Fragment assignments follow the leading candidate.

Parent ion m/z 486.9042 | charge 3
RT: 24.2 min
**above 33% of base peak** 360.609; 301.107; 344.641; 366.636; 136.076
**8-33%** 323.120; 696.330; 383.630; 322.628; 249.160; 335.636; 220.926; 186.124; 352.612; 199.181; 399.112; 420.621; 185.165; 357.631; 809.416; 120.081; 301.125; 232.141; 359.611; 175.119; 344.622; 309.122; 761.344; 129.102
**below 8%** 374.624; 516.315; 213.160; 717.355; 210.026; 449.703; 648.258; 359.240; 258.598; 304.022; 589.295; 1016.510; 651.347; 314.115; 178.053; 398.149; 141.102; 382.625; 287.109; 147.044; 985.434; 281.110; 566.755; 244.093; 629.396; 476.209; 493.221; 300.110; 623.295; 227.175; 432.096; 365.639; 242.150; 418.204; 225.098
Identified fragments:
m/z 120.081: imm. F
m/z 175.119: y1
m/z 186.124: a2
m/z 418.204: y3
m/z 449.703: y7^2
m/z 493.221: y8^2
m/z 566.755: y9^2
m/z 623.295: y10^2
m/z 648.258: y5
m/z 761.344: y6
m/z 985.434: y8
Best hit: NVLFSHLDDNER
Conf.: 0.90
Not ruled out: none found
PTMs: none
Chemical formula: C62H95N19O22
Calculated monoisotopic mass: 1457.6899 Da
Protein: cAMP-dependent protein kinase type I-alpha regulatory subunit (PRKAR1A, P10644)
Species: Homo sapiens
Precursor neutral mass: 1457.691 Da

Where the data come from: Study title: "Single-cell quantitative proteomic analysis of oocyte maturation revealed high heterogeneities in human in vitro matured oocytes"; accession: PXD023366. The sample under study is from Homo sapiens. Conditions of this sample: material: oocyte (single cell); time: metaphase II; treatment: in vitro maturation. Enzymatic digestion was performed using trypsin. The instrument in this experiment was Q Exactive HF; ions were fragmented by HCD.